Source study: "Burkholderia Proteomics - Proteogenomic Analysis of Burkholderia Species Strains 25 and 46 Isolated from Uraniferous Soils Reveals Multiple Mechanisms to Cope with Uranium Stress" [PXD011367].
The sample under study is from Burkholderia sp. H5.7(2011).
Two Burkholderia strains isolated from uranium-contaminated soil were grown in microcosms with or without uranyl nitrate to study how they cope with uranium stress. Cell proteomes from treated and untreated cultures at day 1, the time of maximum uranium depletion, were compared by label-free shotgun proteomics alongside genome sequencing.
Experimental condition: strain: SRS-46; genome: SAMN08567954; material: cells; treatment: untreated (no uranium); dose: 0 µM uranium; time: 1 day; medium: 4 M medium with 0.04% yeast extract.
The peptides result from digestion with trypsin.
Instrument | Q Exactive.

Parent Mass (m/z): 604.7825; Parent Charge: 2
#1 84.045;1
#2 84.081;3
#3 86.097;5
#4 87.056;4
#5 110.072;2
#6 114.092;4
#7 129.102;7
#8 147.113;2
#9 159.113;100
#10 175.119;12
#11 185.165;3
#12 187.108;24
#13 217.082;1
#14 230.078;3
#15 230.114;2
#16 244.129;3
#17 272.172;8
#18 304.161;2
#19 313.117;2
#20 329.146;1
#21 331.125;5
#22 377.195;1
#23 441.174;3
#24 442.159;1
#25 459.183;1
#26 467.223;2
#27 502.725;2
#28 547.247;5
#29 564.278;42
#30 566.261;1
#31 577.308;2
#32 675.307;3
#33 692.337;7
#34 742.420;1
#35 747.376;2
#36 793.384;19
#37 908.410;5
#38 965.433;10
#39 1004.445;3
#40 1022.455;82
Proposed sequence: SVGGS(fo)TQPYER (confidence 0.90)
Modifications: formylation on S5; Elemental formula: C50H77N15O20; Calculated monoisotopic mass: 1207.5469 Da; Precursor mass error: +2.9 ppm; Stretches of unproven order: S1-V2
Identified fragments: a2 = 159.113 | y9 = 1022.455 | y4 = 564.278 | b2 = 187.108 | y6 = 793.384 | y1 = 175.119 | y8 = 965.433 | y5 = 692.337 | y7 = 908.410 | y4-NH3 = 547.247 | internal-GGS(fo)T = 331.125 | y9-H2O = 1004.445 | b3 = 244.129 | y5-NH3 = 675.307 | internal-GGS(fo) = 230.078 | y2 = 304.161 | internal-TQ = 230.114 | y3 = 467.223 | y9-H2O++ = 502.725 | internal-S(fo)T = 217.082 | imm(E-H2O) = 84.045 | internal-VGGS(fo) = 329.146